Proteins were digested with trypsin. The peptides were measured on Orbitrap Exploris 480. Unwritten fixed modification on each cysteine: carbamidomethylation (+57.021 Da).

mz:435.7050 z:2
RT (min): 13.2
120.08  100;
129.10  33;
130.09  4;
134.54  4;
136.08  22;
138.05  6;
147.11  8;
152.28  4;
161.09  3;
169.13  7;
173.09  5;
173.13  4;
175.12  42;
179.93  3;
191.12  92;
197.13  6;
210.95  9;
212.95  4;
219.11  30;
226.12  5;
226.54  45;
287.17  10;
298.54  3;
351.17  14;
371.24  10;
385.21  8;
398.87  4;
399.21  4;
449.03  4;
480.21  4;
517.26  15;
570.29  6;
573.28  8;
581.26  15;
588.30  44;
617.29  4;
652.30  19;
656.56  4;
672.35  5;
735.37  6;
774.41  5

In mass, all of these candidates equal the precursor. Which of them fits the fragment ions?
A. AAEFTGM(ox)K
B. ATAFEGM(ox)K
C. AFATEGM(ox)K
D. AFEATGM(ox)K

(C)

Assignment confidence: 0.99
Assigned peaks: 120.08 = Imm-F; 129.10 = y1-H2O+; 130.09 = y1-NH3+; 147.11 = y1+; 173.09 = AT internal; 191.12 = a2+; 219.11 = b2+; 287.17 = y3-CH4SO+; 351.17 = y3+; 480.21 = y4+; 517.26 = y5-CH4SO+; 581.26 = y5+; 588.30 = y6-CH4SO+; 652.30 = y6+; 735.37 = y7-CH4SO+